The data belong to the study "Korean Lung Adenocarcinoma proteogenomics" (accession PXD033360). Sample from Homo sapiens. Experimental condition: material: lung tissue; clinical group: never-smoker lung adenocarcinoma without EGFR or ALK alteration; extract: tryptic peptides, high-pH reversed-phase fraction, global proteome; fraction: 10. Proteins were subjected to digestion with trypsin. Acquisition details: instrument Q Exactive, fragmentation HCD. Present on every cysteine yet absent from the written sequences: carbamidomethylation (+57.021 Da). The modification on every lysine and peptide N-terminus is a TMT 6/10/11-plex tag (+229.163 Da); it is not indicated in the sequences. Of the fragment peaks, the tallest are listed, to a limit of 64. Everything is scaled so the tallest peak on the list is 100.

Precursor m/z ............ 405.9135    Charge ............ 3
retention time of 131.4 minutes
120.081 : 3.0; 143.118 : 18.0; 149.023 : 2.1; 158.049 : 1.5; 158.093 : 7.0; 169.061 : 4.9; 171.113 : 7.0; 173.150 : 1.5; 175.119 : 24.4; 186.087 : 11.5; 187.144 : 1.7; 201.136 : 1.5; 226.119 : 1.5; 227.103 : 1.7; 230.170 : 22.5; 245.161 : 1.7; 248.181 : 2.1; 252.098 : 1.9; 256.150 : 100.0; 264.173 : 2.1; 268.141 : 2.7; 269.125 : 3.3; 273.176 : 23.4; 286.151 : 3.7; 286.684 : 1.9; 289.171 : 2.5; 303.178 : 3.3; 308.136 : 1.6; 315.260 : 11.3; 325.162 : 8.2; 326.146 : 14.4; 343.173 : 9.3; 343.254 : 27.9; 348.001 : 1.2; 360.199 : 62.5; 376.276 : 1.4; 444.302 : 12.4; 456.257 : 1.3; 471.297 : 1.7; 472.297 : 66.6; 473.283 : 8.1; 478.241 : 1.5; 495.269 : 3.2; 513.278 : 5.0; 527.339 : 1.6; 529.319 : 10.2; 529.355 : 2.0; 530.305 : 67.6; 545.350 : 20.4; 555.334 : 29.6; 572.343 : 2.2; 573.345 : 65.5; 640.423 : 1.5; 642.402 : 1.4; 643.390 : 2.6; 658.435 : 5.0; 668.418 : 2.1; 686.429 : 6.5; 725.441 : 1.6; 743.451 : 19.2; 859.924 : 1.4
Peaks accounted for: 175.119 -> y1 +R; 303.178 -> y2 +Q; 360.199 -> y3 +G; 473.283 -> y4 +I; 530.305 -> y5 +G; 643.390 -> y6 +L; 343.254 -> b1 +L; 472.297 -> b2 +E; 573.345 -> b3 +T; 686.429 -> b4 +L; 743.451 -> b5 +G; 158.093 -> y1-NH3; 286.151 -> y2-NH3; 343.173 -> y3-NH3; 456.257 -> y4-NH3; 513.278 -> y5-NH3; 555.334 -> b3-H2O; 668.418 -> b4-H2O; 725.441 -> b5-H2O; 315.260 -> a1; 444.302 -> a2; 545.350 -> a3; 658.435 -> a4; 143.118 -> internal-LG-CO; 171.113 -> internal-LG; 186.087 -> internal-GQ; 230.170 -> whole tag
Proposed peptide: LETLGIGQR
Probability: 0.99
PTMs: only the fixed ones
Monoisotopic mass: 1214.7186 Da
Mass error: +0.1 ppm
Bond coverage: 8 of 8
Taxon: Homo sapiens
Order not shown by the fragments: none